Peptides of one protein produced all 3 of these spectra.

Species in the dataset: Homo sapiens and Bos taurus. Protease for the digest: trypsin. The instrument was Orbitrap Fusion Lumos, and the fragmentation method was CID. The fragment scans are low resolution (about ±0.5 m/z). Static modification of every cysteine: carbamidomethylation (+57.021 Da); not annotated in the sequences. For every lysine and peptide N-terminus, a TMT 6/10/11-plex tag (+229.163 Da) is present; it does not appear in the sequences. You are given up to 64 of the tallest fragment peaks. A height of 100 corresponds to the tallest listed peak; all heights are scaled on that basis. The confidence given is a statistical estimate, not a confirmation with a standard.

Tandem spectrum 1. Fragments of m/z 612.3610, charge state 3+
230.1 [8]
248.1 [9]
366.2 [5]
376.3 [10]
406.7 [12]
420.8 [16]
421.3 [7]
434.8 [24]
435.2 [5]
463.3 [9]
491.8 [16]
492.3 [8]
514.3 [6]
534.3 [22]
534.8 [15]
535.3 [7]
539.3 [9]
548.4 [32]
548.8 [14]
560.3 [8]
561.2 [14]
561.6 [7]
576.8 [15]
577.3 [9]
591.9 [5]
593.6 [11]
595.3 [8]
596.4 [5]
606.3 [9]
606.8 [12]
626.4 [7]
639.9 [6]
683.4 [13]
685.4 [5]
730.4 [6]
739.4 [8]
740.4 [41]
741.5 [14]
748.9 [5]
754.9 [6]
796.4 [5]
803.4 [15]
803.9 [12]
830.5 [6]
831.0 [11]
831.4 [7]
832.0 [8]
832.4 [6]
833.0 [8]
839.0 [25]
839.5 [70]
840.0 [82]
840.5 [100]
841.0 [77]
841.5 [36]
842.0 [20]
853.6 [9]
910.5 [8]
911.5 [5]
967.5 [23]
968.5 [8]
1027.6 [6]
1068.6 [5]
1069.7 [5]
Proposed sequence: GKSHGGLGGSYK [confident]
Assigned peaks:
| m/z | ion |
|---|---|
| 740.4 | y5 |
| 548.4 | b7 2+ |
| 434.8 | b4 2+ |
| 967.5 | y8 |
| 491.8 | b6 2+ |
| 576.8 | b8 2+ |
| 741.5 | y5 M+1 |
| 683.4 | y4 |
| 376.3 | y1 |
| 539.3 | y2 |
| 853.6 | y6 |
| 463.3 | b5 2+ |
| 968.5 | y8 M+1 |
| 910.5 | y7 |
| 730.4 | b11 2+ |
| 639.9 | b10-H2O 2+ |
| 911.5 | y7 M+1 |

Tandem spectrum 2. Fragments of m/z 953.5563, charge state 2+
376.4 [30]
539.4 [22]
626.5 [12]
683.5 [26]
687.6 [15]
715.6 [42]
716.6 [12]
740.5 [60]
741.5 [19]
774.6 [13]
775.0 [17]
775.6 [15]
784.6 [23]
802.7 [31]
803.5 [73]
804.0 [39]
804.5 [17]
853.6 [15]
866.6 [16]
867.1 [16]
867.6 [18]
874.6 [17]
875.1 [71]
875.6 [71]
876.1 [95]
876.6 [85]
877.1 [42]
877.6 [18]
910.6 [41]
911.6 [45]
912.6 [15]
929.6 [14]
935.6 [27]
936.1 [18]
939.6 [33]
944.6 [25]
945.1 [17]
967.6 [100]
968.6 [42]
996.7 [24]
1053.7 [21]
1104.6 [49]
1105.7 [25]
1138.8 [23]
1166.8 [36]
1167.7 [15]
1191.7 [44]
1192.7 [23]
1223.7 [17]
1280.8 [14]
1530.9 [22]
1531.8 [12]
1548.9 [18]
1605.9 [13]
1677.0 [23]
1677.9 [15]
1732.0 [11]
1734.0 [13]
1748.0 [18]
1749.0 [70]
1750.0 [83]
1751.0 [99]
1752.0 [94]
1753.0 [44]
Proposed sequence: AGKSHGGLGGSYK [confident]
Assigned peaks:
| m/z | ion |
|---|---|
| 967.6 | y8 |
| 803.5 | y12 2+ |
| 740.5 | y5 |
| 1104.6 | y9 |
| 911.6 | a5 |
| 1191.7 | y10 |
| 968.6 | y8 M+1 |
| 715.6 | b3 |
| 910.6 | y7 |
| 1166.8 | b8 |
| 939.6 | b5 |
| 802.7 | b4 |
| 376.4 | y1 |
| 683.5 | y4 |
| 1105.7 | y9 M+1 |
| 944.6 | prec-H2O 2+ |
| 996.7 | b6 |
| 1192.7 | y10 M+1 |
| 1138.8 | a8 |
| 784.6 | b4-H2O |
| 539.4 | y2 |
| 1530.9 | b12 |
| 1053.7 | b7 |
| 741.5 | y5 M+1 |
| 1548.9 | y11 |
| 775.0 | y11 2+ |
| 1223.7 | b9 |
| 853.6 | y6 |
| 1167.7 | b8 M+1 |
| 687.6 | a3 |
| 1280.8 | b10 |
| 774.6 | a4 |
| 1605.9 | y12 |
| 1531.8 | b12 M+1 |
| 716.6 | b3 M+1 |
| 626.5 | y3 |

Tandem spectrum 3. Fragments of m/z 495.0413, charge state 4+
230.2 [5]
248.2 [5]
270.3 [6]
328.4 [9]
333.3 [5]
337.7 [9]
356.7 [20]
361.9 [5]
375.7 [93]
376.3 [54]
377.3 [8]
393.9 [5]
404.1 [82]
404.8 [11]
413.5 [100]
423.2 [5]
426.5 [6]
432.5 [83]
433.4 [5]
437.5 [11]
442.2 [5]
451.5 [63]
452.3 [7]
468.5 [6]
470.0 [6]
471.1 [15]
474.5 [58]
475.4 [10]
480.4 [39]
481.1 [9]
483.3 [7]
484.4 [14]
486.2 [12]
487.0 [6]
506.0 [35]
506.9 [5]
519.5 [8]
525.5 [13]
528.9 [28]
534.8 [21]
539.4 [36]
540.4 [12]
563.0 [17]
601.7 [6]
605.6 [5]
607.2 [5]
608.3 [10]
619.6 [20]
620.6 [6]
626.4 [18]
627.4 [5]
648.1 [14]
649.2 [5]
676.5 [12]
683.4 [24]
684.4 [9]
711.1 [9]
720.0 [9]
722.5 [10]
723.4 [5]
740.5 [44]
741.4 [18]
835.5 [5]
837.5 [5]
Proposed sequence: AAGKSHGGLGGSYK [confident]
Assigned peaks:
| m/z | ion |
|---|---|
| 413.5 | b9 3+ |
| 375.7 | b8 3+ |
| 432.5 | b10 3+ |
| 451.5 | b11 3+ |
| 376.3 | y1 |
| 740.5 | y5 |
| 480.4 | b12 3+ |
| 539.4 | y2 |
| 506.0 | b6 2+ |
| 683.4 | y4 |
| 619.6 | b9 2+ |
| 741.4 | y5 M+1 |
| 626.4 | y3 |
| 563.0 | b8 2+ |
| 648.1 | b10 2+ |
| 484.4 | y8 2+ |
| 525.5 | b7-H2O 2+ |
| 676.5 | b11 2+ |
| 540.4 | y2 M+1 |
| 437.5 | b5 2+ |
| 722.5 | y5-H2O |
| 711.1 | b12-H2O 2+ |
| 720.0 | b12 2+ |
| 684.4 | y4 M+1 |
| 377.3 | y1 M+1 |
| 270.3 | y2 2+ |
| 627.4 | y3 M+1 |
| 835.5 | y6-H2O |
| 393.9 | b4 2+ |

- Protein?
  Beta-crystallin B3 (CRYBB3, P19141, Bos taurus).

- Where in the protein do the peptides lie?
  AAGKSHGGLGGSYK (12-25), AGKSHGGLGGSYK (13-25), GKSHGGLGGSYK (14-25).

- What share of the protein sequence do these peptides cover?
  14 of its 211 residues (7%).